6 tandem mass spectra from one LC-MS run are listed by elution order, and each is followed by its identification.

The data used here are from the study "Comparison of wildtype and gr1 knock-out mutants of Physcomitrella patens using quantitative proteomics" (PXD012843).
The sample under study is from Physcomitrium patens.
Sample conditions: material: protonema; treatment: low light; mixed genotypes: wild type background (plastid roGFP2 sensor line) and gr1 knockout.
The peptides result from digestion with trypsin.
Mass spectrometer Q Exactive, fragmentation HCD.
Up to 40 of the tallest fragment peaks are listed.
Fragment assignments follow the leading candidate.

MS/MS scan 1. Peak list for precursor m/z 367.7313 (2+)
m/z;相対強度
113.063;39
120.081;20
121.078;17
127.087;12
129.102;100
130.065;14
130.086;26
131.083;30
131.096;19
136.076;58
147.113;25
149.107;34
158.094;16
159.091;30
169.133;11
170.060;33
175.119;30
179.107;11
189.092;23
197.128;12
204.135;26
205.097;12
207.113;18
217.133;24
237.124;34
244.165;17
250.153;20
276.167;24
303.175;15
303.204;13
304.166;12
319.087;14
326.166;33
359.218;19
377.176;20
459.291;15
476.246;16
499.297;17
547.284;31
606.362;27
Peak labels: F immonium at 120.08; y1-H2O at 129.10; y1-NH3 at 130.09; y1 at 147.11; y2 at 204.14; b2 at 276.17; y3 at 303.20; int(FGV) at 304.17; parent-NH3++ at 359.22; y5 at 459.29; y6 at 606.36
Hits: {"KFGVVGK": "almost certain"}

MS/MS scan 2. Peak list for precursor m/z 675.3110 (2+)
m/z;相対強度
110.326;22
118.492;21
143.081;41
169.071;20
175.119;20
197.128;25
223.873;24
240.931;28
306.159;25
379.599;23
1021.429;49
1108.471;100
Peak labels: b2 at 143.08; y1 at 175.12; y2 at 306.16; y9 at 1021.43; y10 at 1108.47
Hits: {"AAVSGDNNDSIMR": "highly likely"}

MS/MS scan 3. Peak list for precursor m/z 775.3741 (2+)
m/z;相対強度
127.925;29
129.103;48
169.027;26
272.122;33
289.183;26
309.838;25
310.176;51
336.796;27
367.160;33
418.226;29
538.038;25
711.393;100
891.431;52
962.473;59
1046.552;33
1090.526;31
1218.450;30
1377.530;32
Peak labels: a2 at 129.10; b3 at 272.12; y3 at 289.18; y4 at 418.23; y9 at 891.43; y10 at 962.47; y11 at 1090.53
Hits: {"GVDSTQASTDAVEAAK": "highly likely"}

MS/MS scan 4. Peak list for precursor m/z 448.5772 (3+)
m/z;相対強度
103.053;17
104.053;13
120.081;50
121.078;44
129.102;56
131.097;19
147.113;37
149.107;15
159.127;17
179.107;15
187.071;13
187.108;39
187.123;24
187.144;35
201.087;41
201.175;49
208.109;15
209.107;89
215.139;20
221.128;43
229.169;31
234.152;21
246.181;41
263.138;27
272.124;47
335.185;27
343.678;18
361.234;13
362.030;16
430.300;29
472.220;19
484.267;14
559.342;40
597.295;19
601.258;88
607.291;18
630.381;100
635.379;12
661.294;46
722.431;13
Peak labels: y1-H2O at 129.10; y1 at 147.11; y2 at 246.18; int(AEA) at 272.12; y4 at 430.30; y5 at 559.34; b5 at 601.26; y6 at 630.38
Hits: {"DNKNEIAEALVK": "almost certain"}

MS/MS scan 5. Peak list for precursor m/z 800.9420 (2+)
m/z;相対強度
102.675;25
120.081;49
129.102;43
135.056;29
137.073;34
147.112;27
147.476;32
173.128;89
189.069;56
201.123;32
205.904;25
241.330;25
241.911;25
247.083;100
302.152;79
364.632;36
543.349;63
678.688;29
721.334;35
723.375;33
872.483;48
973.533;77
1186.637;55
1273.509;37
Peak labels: y1-H2O at 129.10; y1 at 147.11; b2 at 189.07; b3 at 302.15; y5 at 543.35; y9 at 872.48; y10 at 973.53; y12 at 1186.64
Hits: {"MGLLNVTSGANPISVK": "highly likely"}

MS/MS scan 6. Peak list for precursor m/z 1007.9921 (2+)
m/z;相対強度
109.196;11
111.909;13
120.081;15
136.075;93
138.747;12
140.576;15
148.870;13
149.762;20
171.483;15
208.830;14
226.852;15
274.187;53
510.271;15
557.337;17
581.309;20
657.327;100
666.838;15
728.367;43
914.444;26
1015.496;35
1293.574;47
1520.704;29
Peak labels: F immonium at 120.08; Y immonium at 136.08; y2 at 274.19; y7 at 657.33; y8 at 728.37; y9 at 914.44; y10 at 1015.50; y12 at 1293.57; y15 at 1520.70
Hits: {"ALYFGGIYDTWAPGGGDVR": "highly likely"}